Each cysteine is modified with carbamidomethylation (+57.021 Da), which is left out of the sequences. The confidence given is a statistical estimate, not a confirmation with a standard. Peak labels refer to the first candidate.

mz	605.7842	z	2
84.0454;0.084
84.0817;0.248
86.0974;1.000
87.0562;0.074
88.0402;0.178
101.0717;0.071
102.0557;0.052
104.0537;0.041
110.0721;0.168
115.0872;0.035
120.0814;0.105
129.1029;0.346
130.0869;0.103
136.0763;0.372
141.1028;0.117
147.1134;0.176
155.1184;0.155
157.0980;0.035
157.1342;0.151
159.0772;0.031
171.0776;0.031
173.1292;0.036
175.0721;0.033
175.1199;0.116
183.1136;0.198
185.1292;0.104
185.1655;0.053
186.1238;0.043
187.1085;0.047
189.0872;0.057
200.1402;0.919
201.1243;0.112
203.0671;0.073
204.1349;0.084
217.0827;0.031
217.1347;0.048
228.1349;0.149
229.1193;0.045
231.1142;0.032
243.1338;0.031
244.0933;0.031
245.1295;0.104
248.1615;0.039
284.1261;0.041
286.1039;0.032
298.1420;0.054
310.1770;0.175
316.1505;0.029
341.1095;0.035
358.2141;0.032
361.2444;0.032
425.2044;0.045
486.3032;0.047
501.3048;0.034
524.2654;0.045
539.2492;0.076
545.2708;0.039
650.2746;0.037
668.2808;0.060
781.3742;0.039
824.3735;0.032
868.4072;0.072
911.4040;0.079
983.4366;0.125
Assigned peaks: 84.05 -> imm E-H2O, 84.08 -> imm K-NH3, 86.10 -> imm L/I, 87.06 -> a1, 88.04 -> imm D, 102.06 -> imm E, 129.10 -> y1-H2O, 130.09 -> y1-NH3, 136.08 -> imm Y, 147.11 -> y1, 173.13 -> internal SL-CO, 175.07 -> internal DS-CO, 183.11 -> internal SL-H2O, 200.14 -> a2, 201.12 -> internal SL, 203.07 -> internal DS, 228.13 -> b2, 229.12 -> internal ID, 243.13 -> internal LE, 244.09 -> internal EN, 298.14 -> internal IDS-H2O, 310.18 -> y2, 316.15 -> internal IDS, 425.20 -> y3, 539.25 -> y4, 650.27 -> y5-H2O, 781.37 -> y6, 868.41 -> y7, 983.44 -> y8
Proposed sequence: NIDSLENDYK, near certain, 99%
Theoretical neutral mass: 1209.5513 Da; Mass error: +2.1 ppm; Explained intensity: 69%; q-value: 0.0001; Protein: Coiled coil domain-containing protein (KsCSTR_30960, Q1Q540); Residues: 43-52; Species: Kuenenia stuttgartiensis

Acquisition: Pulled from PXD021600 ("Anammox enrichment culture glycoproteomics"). The study covers Candidatus Kuenenia stuttgartensis and Candidatus Brocadia sapporoensis. Conditions of this sample: material: enrichment culture biomass. Protease: trypsin. Setup: Q Exactive, HCD.